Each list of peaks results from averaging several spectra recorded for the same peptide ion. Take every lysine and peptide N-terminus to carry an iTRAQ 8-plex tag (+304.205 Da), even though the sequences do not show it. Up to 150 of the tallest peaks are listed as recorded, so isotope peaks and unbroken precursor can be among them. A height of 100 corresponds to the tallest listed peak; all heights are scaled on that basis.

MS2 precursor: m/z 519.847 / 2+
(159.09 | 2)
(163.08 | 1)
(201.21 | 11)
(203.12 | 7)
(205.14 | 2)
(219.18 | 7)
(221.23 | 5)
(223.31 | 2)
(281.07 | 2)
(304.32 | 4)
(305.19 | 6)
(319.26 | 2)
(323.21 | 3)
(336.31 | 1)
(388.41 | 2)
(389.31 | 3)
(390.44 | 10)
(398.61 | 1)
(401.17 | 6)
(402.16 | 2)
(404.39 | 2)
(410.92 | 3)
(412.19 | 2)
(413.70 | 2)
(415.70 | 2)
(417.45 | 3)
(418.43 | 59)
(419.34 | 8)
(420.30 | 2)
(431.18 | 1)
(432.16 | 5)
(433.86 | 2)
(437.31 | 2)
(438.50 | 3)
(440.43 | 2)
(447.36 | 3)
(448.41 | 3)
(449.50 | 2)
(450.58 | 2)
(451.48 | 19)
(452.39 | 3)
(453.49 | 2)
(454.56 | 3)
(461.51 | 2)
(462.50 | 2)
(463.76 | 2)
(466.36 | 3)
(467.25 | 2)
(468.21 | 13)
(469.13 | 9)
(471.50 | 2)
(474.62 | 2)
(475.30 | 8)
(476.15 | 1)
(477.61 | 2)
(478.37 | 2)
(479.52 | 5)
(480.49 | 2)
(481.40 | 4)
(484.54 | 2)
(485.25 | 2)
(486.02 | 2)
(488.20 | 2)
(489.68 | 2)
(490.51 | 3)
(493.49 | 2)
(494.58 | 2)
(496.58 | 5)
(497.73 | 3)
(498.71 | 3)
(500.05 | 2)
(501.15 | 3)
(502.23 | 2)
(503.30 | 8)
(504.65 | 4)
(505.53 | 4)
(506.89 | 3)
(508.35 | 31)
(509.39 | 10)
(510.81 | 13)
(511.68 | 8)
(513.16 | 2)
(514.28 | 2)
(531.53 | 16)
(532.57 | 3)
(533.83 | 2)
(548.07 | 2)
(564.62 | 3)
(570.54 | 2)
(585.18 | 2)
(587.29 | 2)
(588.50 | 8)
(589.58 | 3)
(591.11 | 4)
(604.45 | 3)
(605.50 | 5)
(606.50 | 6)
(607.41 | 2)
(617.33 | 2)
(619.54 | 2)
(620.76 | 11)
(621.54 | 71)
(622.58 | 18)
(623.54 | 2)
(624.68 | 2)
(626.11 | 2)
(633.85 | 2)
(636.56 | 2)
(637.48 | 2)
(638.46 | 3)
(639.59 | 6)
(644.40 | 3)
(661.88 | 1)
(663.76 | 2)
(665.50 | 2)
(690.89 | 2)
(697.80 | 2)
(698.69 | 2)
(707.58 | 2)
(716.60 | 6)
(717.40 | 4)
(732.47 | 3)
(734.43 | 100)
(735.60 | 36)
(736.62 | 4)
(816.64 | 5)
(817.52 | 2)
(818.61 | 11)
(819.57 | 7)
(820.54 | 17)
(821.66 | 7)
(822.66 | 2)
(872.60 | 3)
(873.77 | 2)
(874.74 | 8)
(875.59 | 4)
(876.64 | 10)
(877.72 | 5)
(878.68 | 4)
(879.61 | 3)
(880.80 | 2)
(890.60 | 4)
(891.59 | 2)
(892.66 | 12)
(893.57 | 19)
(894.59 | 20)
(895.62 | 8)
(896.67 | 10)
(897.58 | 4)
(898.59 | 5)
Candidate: LLPVPPV, moderate
Identified fragments: 390.44 a1; 418.43 b1; 419.34 b1 M+1; 508.35 y5; 509.39 y5 M+1; 510.81 precursor-H2O++; 531.53 b2; 532.57 b2 M+1; 621.54 y6; 622.58 y6 M+1

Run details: The sample under study is from Arabidopsis thaliana. Peptides were fragmented with CID. MS2 resolution: low (0.5 m/z tolerance).